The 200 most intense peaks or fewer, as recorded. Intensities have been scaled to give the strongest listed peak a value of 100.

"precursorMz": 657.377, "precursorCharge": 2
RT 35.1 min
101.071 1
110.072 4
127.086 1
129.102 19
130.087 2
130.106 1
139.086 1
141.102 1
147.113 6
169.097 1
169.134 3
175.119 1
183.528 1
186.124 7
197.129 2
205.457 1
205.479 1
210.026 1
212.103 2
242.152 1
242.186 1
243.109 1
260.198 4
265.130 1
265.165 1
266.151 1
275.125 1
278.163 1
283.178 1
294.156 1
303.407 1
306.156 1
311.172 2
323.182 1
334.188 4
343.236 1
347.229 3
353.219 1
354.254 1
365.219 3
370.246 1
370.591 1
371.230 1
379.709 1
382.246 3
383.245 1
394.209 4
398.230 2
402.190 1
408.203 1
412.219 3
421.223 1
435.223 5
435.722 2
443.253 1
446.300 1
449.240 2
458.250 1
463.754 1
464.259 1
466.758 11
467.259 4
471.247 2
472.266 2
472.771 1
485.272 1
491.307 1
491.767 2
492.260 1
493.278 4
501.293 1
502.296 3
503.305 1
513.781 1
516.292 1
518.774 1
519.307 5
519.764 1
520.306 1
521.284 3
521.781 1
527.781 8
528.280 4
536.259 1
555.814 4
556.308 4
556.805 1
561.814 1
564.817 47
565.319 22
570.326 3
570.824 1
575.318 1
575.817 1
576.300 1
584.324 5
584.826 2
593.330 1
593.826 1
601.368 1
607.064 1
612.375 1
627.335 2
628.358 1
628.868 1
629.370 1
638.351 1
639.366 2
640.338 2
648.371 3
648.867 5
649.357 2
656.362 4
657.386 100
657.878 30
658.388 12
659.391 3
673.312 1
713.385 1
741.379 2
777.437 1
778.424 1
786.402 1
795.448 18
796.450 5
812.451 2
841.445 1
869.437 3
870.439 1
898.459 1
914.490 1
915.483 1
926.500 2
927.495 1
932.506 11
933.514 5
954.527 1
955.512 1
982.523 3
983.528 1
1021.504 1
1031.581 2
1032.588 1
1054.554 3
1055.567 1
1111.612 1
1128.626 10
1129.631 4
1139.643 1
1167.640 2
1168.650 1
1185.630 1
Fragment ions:
m/z 101.071: Imm-Q
m/z 110.072: Imm-H
m/z 129.102: y(1)-H2O
m/z 130.087: y(1)-NH3
m/z 130.106: y(1)-H2O+i
m/z 147.113: y(1)
m/z 169.097: b(2)-NH3
m/z 169.134: int(PV-CO)
m/z 186.124: b(2)
m/z 197.129: int(PV)
m/z 242.152: int(QL)
m/z 242.186: y(2)-H2O
m/z 243.109: int(NQ)
m/z 260.198: y(2)
m/z 265.165: b(3)-H2O
m/z 266.151: b(3)-NH3
m/z 275.125: int(HH)
m/z 283.178: b(3)
m/z 294.156: int(HGV)
m/z 334.188: int(PVH)
m/z 365.219: b(4)-NH3
m/z 370.246: y(3)-H2O
m/z 371.230: y(3)-NH3
m/z 382.246: b(4)
m/z 383.245: b(4)+i
m/z 398.230: y(7)²⁺
m/z 408.203: int(HGVN)
m/z 458.250: y(8)-NH3²⁺
m/z 463.754: b(9)²⁺
m/z 464.259: b(9)²⁺+i
m/z 466.758: y(8)²⁺
m/z 467.259: y(8)²⁺+i
m/z 471.247: int(PVHH)
m/z 485.272: y(4)-NH3
m/z 491.307: a(5)
m/z 501.293: b(5)-H2O
m/z 502.296: y(4)
m/z 516.292: y(9)²⁺
m/z 518.774: b(10)-H2O²⁺
m/z 519.307: b(5)
m/z 520.306: b(5)+i
m/z 527.781: b(10)²⁺
m/z 528.280: b(10)²⁺+i
m/z 556.308: y(10)-NH3²⁺
m/z 556.805: y(10)-NH3²⁺+i
m/z 564.817: y(10)²⁺
m/z 565.319: y(10)²⁺+i
m/z 575.318: b(11)-H2O²⁺
m/z 575.817: b(11)-NH3²⁺
m/z 584.324: b(11)²⁺
m/z 584.826: b(11)²⁺+i
m/z 601.368: y(5)
m/z 627.335: int(PVHHGV)
m/z 628.868: y(11)²⁺
m/z 629.370: y(11)²⁺+i
m/z 638.351: b(6)-H2O
m/z 648.371: precursor-H2O²⁺
m/z 648.867: precursor-NH3²⁺
m/z 713.385: b(7)
m/z 778.424: y(7)-NH3
m/z 795.448: y(7)
m/z 796.450: y(7)+i
m/z 812.451: b(8)
m/z 915.483: y(8)-NH3
m/z 926.500: b(9)
m/z 932.506: y(8)
m/z 933.514: y(8)+i
m/z 1031.581: y(9)
m/z 1032.588: y(9)+i
m/z 1054.554: b(10)
m/z 1111.612: y(10)-NH3
m/z 1128.626: y(10)
m/z 1129.631: y(10)+i
m/z 1139.643: a(11)
m/z 1167.640: b(11)
m/z 1168.650: b(11)+i
Match: GKPVHHGVNQLK
Probability: 99%
Molecular formula: C58H96N20O15
Monoisotopic mass: 1312.7364 Da
Explained intensity: 54%
Species: Homo sapiens
Precursor neutral mass: 1312.739 Da
Peptide ends: one end was not made by the enzyme

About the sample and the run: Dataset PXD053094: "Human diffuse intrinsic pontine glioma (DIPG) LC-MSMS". Species sampled: Homo sapiens. Recorded for this sample: material: anti-Flag immunoprecipitate from whole-cell lysate; extract: Flag affinity pull-down, SDS-PAGE gel bands. Digestion protease: trypsin. The peptide ions were fragmented by HCD; the mass spectrometer was Q Exactive HF.